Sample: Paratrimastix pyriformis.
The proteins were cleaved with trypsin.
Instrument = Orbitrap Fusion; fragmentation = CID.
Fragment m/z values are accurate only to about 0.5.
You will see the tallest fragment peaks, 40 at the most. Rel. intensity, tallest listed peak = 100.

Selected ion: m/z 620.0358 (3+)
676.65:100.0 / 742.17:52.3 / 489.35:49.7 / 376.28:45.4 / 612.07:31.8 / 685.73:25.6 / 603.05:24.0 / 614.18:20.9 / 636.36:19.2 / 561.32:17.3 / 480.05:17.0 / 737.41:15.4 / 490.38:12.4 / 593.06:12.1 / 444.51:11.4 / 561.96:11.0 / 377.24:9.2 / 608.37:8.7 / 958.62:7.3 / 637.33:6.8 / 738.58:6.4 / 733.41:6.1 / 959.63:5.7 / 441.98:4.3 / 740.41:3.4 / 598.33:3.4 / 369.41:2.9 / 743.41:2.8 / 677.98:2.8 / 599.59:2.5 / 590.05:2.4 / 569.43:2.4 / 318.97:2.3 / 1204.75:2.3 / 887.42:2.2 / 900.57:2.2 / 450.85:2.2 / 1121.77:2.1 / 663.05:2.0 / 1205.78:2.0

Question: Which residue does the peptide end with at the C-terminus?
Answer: Lysine (K)

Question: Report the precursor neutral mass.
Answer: The calculation (m/z − 1.00728) × 3 returns 1857.086 Da.

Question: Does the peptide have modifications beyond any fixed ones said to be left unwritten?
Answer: Yes. Mods: a TMT 6/10/11-plex tag on the N-terminus, oxidation on M7 and a TMT 6/10/11-plex tag on K13.

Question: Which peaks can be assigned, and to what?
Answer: 376.28: y1+ | 489.35: y2+ | 636.36: y3+ | 737.41: y4+ | 369.41: y4++ | 900.57: y5+ | 450.85: y5++ | 569.43: b3+ | 740.41: b6+ | 887.42: b7+ | 444.51: b7++ | 958.62: b8+ | 480.05: b8++ | 561.32: b9++ | 612.07: b10++ | 685.73: b11++ | 742.17: b12++ | 608.37: b4-H2O+ | 603.05: b10-H2O++ | 676.65: b11-H2O++ | 614.18: p-H2O+++ | 377.24: y1+ iso1 | 490.38: y2+ iso1 | 637.33: y3+ iso1 | 738.58: y4+ iso1

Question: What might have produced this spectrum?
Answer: (tmt)-LLIGGGM(ox)AYTFLK(tmt)
Probability: 99%

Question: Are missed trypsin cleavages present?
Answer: Count: 0.

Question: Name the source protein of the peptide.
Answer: Phosphoglycerate kinase (PGK, A0SNX2), residues 217 to 229.

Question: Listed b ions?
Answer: b3, b6, b7, b8, b9, b10, b11 and b12.